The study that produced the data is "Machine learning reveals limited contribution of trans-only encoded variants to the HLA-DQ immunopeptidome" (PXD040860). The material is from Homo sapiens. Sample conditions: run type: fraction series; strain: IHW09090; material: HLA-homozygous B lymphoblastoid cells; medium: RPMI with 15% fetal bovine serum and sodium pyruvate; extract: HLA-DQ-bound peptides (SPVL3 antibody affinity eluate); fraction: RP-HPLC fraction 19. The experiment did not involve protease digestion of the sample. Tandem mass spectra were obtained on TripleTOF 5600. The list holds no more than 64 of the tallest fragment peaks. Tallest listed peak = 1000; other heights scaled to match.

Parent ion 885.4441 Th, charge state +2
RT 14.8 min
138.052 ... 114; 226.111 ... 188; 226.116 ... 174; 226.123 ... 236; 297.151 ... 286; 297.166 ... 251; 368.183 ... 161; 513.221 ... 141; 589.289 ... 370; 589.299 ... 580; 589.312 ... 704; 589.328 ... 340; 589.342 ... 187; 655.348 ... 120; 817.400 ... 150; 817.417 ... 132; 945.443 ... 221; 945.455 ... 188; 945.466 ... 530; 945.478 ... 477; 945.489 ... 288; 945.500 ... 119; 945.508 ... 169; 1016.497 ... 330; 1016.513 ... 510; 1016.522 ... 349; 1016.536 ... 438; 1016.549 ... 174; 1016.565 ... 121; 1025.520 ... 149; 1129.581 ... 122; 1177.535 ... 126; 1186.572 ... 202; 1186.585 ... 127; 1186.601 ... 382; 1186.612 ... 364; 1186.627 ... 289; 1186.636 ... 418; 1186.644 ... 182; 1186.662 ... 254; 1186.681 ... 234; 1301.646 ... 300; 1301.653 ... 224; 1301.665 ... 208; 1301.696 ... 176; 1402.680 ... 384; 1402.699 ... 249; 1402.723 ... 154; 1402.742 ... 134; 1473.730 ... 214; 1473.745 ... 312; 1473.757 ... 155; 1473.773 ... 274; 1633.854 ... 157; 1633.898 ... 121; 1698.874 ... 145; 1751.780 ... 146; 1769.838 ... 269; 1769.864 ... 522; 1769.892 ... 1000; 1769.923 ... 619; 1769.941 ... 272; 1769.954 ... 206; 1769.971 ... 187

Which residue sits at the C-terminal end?
S = serine.

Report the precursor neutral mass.
The m/z less the proton mass (1.00728), all multiplied by 2, is 1768.874 Da.

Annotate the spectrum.
297.151 b3; 589.299 y5; 817.417 y7; 945.478 y9; 1016.513 y10; 1129.581 y11; 1186.612 y12; 1301.646 y13; 1402.699 y14; 1473.730 y15; 1698.874 y17

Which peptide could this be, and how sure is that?
APQATDGLAGALDARQQS
Confidence: confident, 99%

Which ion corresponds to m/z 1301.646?
The peak at m/z 1301.646 is the ion y13, which here means the last 13 residues (DGLAGALDARQQS), charge 1+.

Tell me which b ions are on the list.
b3.

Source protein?
Target of Myb1 membrane trafficking protein (TOM1, O60784), residues 388 to 405.